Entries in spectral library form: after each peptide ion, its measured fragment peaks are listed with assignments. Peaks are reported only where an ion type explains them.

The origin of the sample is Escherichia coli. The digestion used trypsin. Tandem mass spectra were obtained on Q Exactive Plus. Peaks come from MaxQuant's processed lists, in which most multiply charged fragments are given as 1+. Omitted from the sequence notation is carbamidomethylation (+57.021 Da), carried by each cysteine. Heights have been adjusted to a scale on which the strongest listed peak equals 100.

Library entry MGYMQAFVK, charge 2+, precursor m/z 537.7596
104.053 82 Imm-M;
120.081 22 Imm-F;
129.102 30 y1-H2O;
130.086 12 y1-NH3;
136.076 72 Imm-Y;
147.113 34 y1;
189.069 33 b2;
352.132 25 b3;
393.250 15 y3;
464.289 6 y4;
575.321 10 y5-NH3;
592.344 18 y5;
723.388 61 y6;
886.447 39 y7;
943.469 100 y8
Confidence: confident, 99%

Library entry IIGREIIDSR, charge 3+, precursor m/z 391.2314
175.119 4 y1;
199.181 25 a2;
227.176 2 b2;
245.124 2 y2-NH3;
262.151 92 y2;
377.179 6 y3;
456.257 2 int IGRE;
464.252 1 y8-H2O(2+);
490.263 3 y4;
521.290 2 y9-NH3(2+);
541.345 2 a5;
569.340 4 b5;
732.391 2 y6;
945.512 93 y8;
1058.597 100 y9
Confidence: confident, 99%